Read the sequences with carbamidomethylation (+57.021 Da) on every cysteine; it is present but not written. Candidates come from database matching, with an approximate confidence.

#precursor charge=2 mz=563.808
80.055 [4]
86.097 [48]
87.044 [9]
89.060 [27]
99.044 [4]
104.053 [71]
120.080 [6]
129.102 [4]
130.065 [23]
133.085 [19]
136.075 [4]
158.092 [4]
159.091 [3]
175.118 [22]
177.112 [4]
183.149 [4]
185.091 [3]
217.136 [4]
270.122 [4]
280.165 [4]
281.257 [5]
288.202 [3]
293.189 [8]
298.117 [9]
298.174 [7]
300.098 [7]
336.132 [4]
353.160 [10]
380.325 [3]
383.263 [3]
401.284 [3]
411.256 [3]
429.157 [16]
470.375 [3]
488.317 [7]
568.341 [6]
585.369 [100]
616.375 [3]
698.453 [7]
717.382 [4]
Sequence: [-17.0265]-QWMLPSLLR
Chance of being right: 99%
Modifications: cyclisation to pyroglutamate on the N-terminus
Calculated monoisotopic mass: 1125.6005 Da
Share of listed intensity explained: 68%
Backbone bonds with an ion: 7 of 8
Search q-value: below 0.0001
Species: Nitrospira moscoviensis
Neutral mass: 1125.601 Da
Stretches of unproven order: Q1-W2
Fragment annotation: {"y1": 175.118, "y2": 288.202, "y3": 401.284, "y4": 488.317, "y5": 585.369, "y5^2+": 293.189, "y6": 698.453, "b2": 298.117, "b3": 429.157, "y1-NH3": 158.092, "y5-NH3": 568.341, "a2": 270.122, "int(PS)": 185.091, "int(LPS-H2O)": 280.165, "int(LPS)": 298.174, "int(LPSL)": 411.256, "Imm-L/I": 86.097, "Imm-M": 104.053, "Imm-W": 159.091}

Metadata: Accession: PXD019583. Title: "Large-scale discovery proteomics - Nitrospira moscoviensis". The sample under study is from Nitrospira moscoviensis. Digestion: trypsin. Run on Q Exactive.